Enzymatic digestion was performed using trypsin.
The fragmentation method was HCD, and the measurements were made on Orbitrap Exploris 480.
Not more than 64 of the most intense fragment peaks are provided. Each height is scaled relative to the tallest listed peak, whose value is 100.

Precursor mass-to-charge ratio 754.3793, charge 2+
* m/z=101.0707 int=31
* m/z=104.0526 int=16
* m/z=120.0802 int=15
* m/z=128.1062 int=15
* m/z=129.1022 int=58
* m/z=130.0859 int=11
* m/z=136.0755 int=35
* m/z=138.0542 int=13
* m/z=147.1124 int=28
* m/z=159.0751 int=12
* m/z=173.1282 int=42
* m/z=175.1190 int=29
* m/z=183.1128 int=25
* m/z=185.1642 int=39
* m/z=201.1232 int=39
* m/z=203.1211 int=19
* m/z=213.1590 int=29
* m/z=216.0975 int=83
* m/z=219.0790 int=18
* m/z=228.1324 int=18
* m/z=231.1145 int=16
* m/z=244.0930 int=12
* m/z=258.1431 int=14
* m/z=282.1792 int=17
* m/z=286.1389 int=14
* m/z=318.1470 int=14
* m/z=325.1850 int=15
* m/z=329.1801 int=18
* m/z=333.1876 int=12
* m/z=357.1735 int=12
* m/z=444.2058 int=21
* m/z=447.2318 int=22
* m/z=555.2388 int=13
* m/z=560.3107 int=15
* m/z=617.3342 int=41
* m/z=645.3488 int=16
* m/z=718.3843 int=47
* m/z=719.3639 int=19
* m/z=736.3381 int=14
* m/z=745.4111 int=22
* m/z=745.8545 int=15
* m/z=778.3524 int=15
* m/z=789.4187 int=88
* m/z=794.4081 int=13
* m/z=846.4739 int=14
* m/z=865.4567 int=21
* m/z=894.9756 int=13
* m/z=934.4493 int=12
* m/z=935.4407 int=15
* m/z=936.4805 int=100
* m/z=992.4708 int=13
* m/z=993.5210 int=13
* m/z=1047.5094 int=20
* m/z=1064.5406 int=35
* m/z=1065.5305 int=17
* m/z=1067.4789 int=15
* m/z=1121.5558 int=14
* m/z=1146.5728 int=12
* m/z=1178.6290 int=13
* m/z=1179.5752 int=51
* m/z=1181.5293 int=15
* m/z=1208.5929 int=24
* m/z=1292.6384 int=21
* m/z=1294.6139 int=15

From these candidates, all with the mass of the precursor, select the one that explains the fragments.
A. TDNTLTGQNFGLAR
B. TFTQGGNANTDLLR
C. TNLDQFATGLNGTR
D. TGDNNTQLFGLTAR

C, peptide TNLDQFATGLNGTR.

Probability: 99%
Assignments: Imm-Q = 101.07 | Imm-F = 120.08 | TG internal = 159.08 | y1 = 175.12 | b2 = 216.10 | NL internal = 228.13 | DQ internal = 244.09 | b3 = 329.18 | y3 = 333.19 | LDQ internal = 357.17 | b4 = 444.21 | y4 = 447.23 | b5-NH3 = 555.24 | y5 = 560.31 | y6 = 617.33 | y7 = 718.38 | prec-NH3++ = 745.85 | y8 = 789.42 | y9 = 936.48 | y10-NH3 = 1047.51 | y10 = 1064.54 | y11 = 1179.58 | y12 = 1292.64